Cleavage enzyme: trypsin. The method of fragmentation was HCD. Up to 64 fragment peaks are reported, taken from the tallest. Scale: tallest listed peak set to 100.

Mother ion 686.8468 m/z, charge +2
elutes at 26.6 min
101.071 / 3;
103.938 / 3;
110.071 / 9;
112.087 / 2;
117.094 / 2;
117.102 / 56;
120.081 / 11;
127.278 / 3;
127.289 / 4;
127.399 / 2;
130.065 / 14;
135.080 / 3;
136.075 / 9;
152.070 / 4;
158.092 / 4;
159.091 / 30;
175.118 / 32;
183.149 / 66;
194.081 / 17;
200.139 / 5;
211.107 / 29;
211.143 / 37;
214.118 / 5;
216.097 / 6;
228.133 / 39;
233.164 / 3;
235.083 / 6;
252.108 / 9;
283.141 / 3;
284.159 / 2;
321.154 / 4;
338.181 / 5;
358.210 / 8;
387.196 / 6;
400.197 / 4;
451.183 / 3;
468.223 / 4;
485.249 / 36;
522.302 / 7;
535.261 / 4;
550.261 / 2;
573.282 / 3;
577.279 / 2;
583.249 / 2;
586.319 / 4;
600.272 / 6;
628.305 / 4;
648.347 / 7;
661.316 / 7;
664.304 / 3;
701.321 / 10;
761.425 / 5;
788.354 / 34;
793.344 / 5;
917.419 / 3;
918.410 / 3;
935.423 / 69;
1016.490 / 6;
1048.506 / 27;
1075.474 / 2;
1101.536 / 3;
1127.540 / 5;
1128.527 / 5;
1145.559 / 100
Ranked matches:
  VQPLFSTDFYR (99%)
PTMs: none; Error: -2.4 ppm; Intensity explained: 70%; Backbone bonds with an ion: 9 of 10; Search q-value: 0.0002; Order taken from the database: V1-Q2
Ion assignments: immonium Q = 101.071, immonium R-NH3 = 112.087, immonium F = 120.081, immonium Y = 136.075, y1-NH3 = 158.092, y1 = 175.118, int PL-CO = 183.149, a2 = 200.139, b2-NH3 = 211.107, int PL = 211.143, b2 = 228.133, y2-NH3 = 321.154, y2 = 338.181, int PLF = 358.210, int FSTD = 451.183, y3 = 485.249, y9²⁺ = 573.282, y4-NH3 = 583.249, y4 = 600.272, y10-H2O²⁺ = 628.305, int PLFSTD = 661.316, y5 = 701.321, y6 = 788.354, y7-H2O = 917.419, y7 = 935.423, y8 = 1048.506, y9-H2O = 1127.540, y9-NH3 = 1128.527, y9 = 1145.559